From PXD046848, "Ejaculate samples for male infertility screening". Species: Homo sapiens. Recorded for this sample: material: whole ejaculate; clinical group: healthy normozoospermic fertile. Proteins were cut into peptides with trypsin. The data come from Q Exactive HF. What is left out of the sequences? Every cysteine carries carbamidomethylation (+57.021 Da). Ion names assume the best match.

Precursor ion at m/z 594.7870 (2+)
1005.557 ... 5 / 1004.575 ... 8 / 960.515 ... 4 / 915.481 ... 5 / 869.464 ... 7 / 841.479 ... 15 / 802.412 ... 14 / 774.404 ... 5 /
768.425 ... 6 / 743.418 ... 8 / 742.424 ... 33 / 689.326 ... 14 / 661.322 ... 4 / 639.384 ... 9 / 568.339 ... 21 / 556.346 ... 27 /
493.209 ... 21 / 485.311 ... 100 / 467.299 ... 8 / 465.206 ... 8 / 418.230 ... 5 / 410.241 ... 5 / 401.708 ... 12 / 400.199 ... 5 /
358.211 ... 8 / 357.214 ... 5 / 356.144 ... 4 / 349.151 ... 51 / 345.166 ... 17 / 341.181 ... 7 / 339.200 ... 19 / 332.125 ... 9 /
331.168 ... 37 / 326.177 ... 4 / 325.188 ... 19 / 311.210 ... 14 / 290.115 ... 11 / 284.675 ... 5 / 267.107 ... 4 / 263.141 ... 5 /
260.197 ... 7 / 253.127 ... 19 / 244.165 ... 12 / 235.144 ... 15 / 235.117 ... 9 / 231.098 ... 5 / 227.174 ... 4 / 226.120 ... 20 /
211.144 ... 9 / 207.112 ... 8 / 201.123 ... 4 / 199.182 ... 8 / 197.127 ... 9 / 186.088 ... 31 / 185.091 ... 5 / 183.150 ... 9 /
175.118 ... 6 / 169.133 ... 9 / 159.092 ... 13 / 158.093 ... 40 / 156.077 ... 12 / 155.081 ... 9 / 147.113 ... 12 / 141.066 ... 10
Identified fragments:
y1 +H	156.077
y2 +P	253.127
y3 +F	400.199
b2 +LP	211.144
b6	661.322
a2	183.150
Possible sequences:
1. LPSEFSQFPH, 65%
Neutral mass: 1187.559 Da